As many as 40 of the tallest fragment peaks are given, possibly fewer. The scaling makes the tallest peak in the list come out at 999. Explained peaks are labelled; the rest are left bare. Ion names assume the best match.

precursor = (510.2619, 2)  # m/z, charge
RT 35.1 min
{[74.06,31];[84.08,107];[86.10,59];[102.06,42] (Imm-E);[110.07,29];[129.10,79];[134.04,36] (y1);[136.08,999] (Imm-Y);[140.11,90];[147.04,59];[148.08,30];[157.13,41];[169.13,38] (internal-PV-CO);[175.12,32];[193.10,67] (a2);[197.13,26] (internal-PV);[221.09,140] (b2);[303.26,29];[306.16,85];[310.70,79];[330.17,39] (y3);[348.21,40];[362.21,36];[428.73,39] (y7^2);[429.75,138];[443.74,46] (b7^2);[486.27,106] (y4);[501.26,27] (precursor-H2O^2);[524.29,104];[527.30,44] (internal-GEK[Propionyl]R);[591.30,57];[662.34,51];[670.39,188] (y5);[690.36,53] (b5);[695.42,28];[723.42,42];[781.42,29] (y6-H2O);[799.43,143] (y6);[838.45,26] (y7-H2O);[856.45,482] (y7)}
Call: YGEK[Propionyl]RPVD
Confidence: 0.90
Molecular formula: C45H70N12O15
Theoretical neutral mass: 1018.5084 Da
Precursor error: +0.9 ppm
Intensity explained: 67%
Bonds covered: 6 of 7
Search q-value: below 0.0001

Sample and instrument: Sample: Homo sapiens. The sample: strain: U2OS; material: cells (histone gel bands from total extract). Cleaved with trypsin. For these measurements the instrument was Q Exactive HF and fragmentation was done by HCD.